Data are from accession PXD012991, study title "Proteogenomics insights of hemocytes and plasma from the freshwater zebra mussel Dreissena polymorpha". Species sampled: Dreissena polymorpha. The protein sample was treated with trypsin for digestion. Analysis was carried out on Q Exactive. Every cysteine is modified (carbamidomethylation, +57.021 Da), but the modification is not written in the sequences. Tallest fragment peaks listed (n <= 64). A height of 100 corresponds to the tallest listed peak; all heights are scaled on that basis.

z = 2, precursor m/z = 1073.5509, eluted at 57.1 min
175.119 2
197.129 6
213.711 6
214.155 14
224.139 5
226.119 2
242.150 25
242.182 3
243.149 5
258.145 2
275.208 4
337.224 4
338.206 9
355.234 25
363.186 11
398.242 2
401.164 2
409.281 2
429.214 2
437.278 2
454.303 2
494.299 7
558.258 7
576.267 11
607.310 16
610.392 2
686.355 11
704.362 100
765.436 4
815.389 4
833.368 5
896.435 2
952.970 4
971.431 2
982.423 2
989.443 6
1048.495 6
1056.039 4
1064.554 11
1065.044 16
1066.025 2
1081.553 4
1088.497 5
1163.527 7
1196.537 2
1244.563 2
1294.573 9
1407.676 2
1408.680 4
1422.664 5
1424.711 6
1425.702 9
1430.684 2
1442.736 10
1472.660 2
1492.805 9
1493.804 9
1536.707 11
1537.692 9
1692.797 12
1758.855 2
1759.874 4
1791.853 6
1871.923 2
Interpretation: QLIVGVNKMDNTEPPFSEK [99%]
Modified residues: none | Calculated mass: 2145.0776 Da | Error: +4.5 ppm | Bonds covered: 11 of 18 | Observed mass: 2145.087 Da | Residues whose order the peaks leave open: Q1-L2, G5-V6, N11-E13, P15-F16, S17-K19
Annotated peaks:
mz,ion
214.155,a2
224.139,b2-H2O
242.150,b2
258.145,y2-H2O
337.224,b3-H2O
338.206,b3-NH3
355.234,b3
363.186,y3
429.214,internal PPFS
437.278,b4-NH3
454.303,b4
494.299,b5-NH3
558.258,internal PPFSE
607.310,y5
610.392,b6
686.355,y6-H2O
704.362,y6
815.389,y7-H2O
896.435,y16 2+
952.970,y17 2+
1048.495,y9
1064.554,parent-H2O 2+
1065.044,parent-NH3 2+
1163.527,y10
1294.573,y11
1422.664,y12
1424.711,b13-H2O
1425.702,b13-NH3
1442.736,b13
1536.707,y13
1692.797,y15
1791.853,y16